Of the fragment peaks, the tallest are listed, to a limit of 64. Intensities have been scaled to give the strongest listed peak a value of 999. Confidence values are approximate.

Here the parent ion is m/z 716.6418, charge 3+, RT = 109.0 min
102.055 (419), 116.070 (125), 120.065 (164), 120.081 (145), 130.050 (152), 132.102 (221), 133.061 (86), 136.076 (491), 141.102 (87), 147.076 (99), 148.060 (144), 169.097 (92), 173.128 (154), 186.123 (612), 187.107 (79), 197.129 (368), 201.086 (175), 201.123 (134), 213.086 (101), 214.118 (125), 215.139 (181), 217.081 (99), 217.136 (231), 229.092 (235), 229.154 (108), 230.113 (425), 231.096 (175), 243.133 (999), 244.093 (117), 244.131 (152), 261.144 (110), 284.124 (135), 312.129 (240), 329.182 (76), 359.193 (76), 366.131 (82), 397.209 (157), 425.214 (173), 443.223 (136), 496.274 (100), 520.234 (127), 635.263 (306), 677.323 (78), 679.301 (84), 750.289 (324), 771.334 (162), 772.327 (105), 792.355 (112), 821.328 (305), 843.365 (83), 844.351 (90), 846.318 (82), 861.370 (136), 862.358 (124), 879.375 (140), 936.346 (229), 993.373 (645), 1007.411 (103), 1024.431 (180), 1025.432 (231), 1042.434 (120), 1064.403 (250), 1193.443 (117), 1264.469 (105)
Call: MLYDTFLAEAGDADDRESE [99%]
PTMs: none | Chemical formula: C90H134N22O37S | Calculated monoisotopic mass: 2146.9001 Da | Mass error: +1.6 ppm | Cleavages seen: 11 of 18 | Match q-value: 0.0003 | Species: Blautia producta | Neutral mass: 2146.904 Da | Residues the ladder does not order: M1-F6, R16-S18
Peak labels: 102.055 (E immonium); 120.081 (F immonium); 130.050 (y(1)-H2O); 136.076 (Y immonium); 148.060 (y(1)); 217.081 (y(2)-H2O); 217.136 (a(2)); 244.093 (int(AGD)); 520.234 (y(4)); 635.263 (y(5)); 750.289 (y(6)); 771.334 (b(6)); 821.328 (y(7)); 862.358 (y(16)-NH3(2+)); 936.346 (y(8)); 993.373 (y(9)); 1064.403 (y(10)); 1193.443 (y(11)); 1264.469 (y(12))

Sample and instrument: Organism(s): Blautia producta ATCC 27340 = DSM 2950. Proteolysis was carried out with trypsin. Fragmentation mode: HCD.